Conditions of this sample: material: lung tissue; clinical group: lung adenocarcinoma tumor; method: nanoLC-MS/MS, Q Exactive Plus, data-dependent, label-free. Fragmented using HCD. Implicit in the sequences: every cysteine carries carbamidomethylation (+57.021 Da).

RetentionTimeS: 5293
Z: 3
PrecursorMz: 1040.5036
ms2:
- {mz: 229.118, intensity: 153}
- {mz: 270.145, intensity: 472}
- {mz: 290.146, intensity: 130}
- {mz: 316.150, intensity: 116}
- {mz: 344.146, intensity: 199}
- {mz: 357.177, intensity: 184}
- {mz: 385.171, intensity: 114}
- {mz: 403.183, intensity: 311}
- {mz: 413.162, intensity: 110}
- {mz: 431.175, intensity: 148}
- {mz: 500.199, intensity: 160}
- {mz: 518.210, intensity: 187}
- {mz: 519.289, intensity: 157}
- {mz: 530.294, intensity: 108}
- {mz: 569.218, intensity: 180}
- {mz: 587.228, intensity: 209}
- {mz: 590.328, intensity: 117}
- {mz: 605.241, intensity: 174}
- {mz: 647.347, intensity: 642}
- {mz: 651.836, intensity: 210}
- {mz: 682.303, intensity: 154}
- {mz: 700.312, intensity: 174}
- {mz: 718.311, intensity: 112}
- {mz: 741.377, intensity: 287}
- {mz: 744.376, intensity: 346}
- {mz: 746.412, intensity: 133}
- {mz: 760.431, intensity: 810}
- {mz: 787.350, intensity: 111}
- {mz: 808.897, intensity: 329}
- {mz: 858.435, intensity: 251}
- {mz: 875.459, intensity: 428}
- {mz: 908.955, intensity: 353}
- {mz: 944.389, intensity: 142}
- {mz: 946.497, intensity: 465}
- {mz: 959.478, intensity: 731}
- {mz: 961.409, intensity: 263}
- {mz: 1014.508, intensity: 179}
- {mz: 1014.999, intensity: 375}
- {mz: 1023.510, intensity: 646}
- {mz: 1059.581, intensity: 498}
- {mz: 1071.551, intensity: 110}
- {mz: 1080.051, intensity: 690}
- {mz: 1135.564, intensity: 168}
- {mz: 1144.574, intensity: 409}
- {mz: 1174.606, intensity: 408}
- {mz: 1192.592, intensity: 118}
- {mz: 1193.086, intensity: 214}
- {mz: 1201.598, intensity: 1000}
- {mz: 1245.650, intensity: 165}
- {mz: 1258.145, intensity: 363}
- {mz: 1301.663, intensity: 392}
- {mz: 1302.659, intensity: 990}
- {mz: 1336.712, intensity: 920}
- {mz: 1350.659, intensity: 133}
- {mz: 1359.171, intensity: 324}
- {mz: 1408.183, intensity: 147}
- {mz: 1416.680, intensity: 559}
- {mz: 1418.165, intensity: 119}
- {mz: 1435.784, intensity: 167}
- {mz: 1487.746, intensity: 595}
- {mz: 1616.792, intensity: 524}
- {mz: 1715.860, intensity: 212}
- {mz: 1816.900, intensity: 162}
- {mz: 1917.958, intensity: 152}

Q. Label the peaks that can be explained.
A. y2 = 290.146, y4 = 519.289, y5 = 590.328, y6 = 647.347, y7 = 760.431, y8 = 875.459, y9 = 946.497, y10 = 1059.581, y10^2+ = 530.294, y11 = 1174.606, y12 = 1245.650, y13 = 1302.659, y13^2+ = 651.836, y15 = 1487.746, y15^2+ = 744.376, y16 = 1616.792, y16^2+ = 808.897, y17 = 1715.860, y17^2+ = 858.435, y18 = 1816.900, y18^2+ = 908.955, y19 = 1917.958, y19^2+ = 959.478, y20^2+ = 1023.510, y21^2+ = 1080.051, y22^2+ = 1144.574, y23^2+ = 1201.598, y24^2+ = 1258.145, y25^2+ = 1301.663, y26^2+ = 1359.171, y27^2+ = 1416.680, b4 = 403.183, b5 = 518.210, b6 = 605.241, b9 = 961.409, y20-18^2+ = 1014.508, y20-17^2+ = 1014.999, y22-18^2+ = 1135.564, y23-18^2+ = 1192.592, y23-17^2+ = 1193.086, y26-17^2+ = 1350.659, b3-18 = 270.145, b4-18 = 385.171, b5-18 = 500.199, b6-18 = 587.228, b7-18 = 700.312, b9-17 = 944.389, LN[Deamidated] internal = 229.118, SLN[Deamidated] internal = 316.150, LN[Deamidated]D internal = 344.146, LNE internal = 357.177, SLN[Deamidated]D internal = 431.175

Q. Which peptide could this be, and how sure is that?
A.
1) SSLN[Deamidated]DSLNELQTTVEGQGADLADLGATKDR (confident, 99%)